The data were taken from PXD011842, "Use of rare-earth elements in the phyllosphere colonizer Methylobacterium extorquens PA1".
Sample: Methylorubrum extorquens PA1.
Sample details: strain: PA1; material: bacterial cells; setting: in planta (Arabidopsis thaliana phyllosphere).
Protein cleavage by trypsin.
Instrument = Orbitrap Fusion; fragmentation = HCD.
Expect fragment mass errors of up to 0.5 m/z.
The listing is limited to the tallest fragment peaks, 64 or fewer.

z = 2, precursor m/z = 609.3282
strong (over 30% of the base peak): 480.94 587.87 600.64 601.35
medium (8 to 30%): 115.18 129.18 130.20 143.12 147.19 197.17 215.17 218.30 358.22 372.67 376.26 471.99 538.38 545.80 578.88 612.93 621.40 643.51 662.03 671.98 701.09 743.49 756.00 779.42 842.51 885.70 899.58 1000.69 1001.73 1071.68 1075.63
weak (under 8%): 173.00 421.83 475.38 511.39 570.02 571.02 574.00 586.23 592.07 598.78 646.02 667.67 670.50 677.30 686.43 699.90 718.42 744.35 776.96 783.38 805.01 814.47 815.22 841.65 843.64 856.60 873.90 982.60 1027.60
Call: [+43.0058]-VDTDRIVGTAK
Certainty: leaning
Precursor neutral mass: 1216.642 Da
Assigned peaks: {"y1": 147.19, "y2": 218.30, "y4": 376.26, "y5": 475.38, "y9++": 480.94, "y10": 1075.63, "y10++": 538.38, "b1": 143.12, "b6": 743.49, "b7": 842.51, "b8": 899.58, "b9": 1000.69, "b10": 1071.68, "y1-H2O": 129.18, "y4-H2O": 358.22, "y8-H2O": 841.65, "y9-H2O++": 471.99, "b9-H2O": 982.60, "a1": 115.18, "a7": 814.47, "precursor-H2O++": 600.64, "b7 13C": 843.64}